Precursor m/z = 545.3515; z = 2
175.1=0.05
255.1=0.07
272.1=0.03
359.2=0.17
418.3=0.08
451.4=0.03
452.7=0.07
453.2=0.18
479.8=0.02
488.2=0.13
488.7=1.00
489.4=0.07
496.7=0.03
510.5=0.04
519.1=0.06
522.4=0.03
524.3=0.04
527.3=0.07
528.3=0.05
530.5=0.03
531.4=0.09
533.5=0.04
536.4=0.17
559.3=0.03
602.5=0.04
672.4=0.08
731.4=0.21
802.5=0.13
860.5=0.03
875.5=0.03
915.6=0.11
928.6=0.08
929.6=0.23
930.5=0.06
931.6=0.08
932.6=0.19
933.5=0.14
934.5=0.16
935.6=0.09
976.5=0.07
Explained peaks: 175.1 is y1; 359.2 is y3; 488.2 is y4; 559.3 is y5; 672.4 is y6; 418.3 is b1; 531.4 is b2; 602.5 is b3; 731.4 is b4; 802.5 is b5; 915.6 is b6; 536.4 is p-H2O++
Call: [TMTpro]-LIAEALR
Confidence: 50%
Close rivals: [TMTpro]-LLAEALR, probability 50%
Precursor neutral mass: 1088.688 Da

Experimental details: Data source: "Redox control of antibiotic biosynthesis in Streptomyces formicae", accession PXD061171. The sample originates from Streptomyces formicae. Sample details: material: whole-cell biomass; medium: SFM agar; time: 5 days growth. Proteins were proteolysed with trypsin. Fragmentation was carried out by CID, with Orbitrap Eclipse as the instrument. Low-resolution MS/MS; allow 0.5 m/z on fragment masses.